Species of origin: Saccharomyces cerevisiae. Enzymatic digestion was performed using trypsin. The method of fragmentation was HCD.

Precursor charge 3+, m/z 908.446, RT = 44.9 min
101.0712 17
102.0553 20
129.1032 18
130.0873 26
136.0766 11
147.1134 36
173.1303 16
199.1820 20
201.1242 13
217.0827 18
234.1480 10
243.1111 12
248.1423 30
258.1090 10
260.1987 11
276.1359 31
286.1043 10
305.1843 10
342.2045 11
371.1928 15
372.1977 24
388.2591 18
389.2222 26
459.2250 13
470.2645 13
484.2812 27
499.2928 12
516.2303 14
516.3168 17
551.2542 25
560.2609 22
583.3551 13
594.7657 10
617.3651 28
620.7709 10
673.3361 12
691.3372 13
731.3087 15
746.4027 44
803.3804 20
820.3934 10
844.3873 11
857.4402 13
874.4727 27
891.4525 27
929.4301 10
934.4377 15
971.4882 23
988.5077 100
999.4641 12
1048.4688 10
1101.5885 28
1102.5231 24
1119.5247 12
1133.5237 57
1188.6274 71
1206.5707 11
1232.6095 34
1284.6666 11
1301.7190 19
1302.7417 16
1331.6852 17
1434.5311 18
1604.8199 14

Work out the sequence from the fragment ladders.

For precursor m/z 908.446 and charge 3+: neutral mass 2722.316 Da.

y ladder from the C-terminus, baseline water + proton = 19.018:
y1 147.1134: +128.0956 = K
y2 260.1987: +113.0853 = L/I
y3 388.2591: +128.0604 = Q
y4 516.3168: +128.0577 = Q
y5 617.3651: +101.0483 = T
y6 746.4027: +129.0376 = E
y7 874.4727: +128.0700 = Q
y8 988.5077: +114.0350 = N
y9 1101.5885: +113.0808 = L/I
y10 1188.6274: +87.0389 = S
y11 1301.7190: +113.0916 = L/I
y? 1604.8199: +303.1009 = a gap, left open
MH+ - last y ion: 1118.50 = a gap, left open

Reading from the N-terminal end, the b series starts at a proton (1.007):
b2 276.1359: +275.1286 = maybe F + Q, or K + M(+15.99); order not shown
b3 389.2222: +113.0863 = L/I
b? 691.3372: +302.1150 = a gap, left open
b? 820.3934: +129.0562 = E
b? 934.4377: +114.0443 = N
b? 1048.4688: +114.0311 = N
b? 1119.5247: +71.0559 = A

Putting the steps together: {275.1286}L{302.1150}ENNA{303.1009}LSLNQETQQLK. This is not a full sequence. L = Leu or Ile.

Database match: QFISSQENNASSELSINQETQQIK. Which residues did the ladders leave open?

- QF: calculated 275.127, observed 275.1286
- SSQ: calculated 302.123, observed 302.1150
- SSE: calculated 303.107, observed 303.1009
Calculated mass 2722.305 Da; observed 2722.316 Da.

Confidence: 99%
Ion assignments:
* 147.1134 = y1
* 260.1987 = y2
* 388.2591 = y3
* 516.3168 = y4
* 617.3651 = y5
* 746.4027 = y6
* 874.4727 = y7
* 988.5077 = y8
* 1101.5885 = y9
* 1188.6274 = y10
* 1301.7190 = y11
* 1604.8199 = y14
* 276.1359 = b2
* 389.2222 = b3
* 691.3372 = b6
* 820.3934 = b7
* 934.4377 = b8
* 1048.4688 = b9
* 1119.5247 = b10
* 129.1032 = y1-18
* 130.0873 = y1-17
* 499.2928 = y4-17
* 857.4402 = y7-17
* 971.4882 = y8-17
* 1284.6666 = y11-17
* 372.1977 = b3-17
* 459.2250 = b4-17
* 673.3361 = b6-18
* 101.0712 = a1
* 248.1423 = a2
* 173.1303 = internal-IS-28
* 201.1242 = internal-IS
* 217.0827 = internal-SE
* 243.1111 = internal-NQ
* 258.1090 = internal-QE
* 102.0553 = immonium E